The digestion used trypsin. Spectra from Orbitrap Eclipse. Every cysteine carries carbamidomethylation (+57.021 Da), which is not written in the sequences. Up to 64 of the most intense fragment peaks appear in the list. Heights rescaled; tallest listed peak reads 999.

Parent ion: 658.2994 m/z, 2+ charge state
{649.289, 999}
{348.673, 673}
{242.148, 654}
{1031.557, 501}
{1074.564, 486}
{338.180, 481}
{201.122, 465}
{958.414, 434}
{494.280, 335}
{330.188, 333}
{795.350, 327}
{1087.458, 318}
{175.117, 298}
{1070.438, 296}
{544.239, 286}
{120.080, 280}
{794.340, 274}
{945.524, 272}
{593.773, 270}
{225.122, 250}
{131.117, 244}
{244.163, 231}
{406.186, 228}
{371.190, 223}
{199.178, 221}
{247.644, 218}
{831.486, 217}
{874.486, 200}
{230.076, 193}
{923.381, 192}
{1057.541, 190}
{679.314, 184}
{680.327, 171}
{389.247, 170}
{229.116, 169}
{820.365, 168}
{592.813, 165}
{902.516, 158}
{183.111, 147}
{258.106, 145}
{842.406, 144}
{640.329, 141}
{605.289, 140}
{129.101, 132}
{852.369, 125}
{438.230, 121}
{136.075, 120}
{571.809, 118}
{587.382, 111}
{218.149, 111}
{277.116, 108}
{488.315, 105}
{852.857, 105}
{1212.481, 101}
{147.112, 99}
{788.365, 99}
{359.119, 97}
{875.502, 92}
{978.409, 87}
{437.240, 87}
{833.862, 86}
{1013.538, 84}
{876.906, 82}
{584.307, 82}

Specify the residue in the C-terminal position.
Arginine, written R.

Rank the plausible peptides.
EVFEDSDRYR, near certain

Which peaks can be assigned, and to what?
120.08 [imm F]; 136.08 [imm Y]; 175.12 [y1]; 201.12 [a2]; 229.12 [b2]; 338.18 [y2]; 348.67 [y5^2+]; 406.19 [y6^2+]; 494.28 [y3]; 544.24 [y8^2+]; 593.77 [y9^2+]; 649.29 [precursor-18^2+]; 679.31 [y5-17]; 794.34 [y6-17]; 923.38 [y7-17]; 978.41 [b8]; 1070.44 [y8-17]

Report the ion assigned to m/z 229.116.
m/z: 229.116 | Ion: b2 | Description: the first 2 residues (EV), charge 1+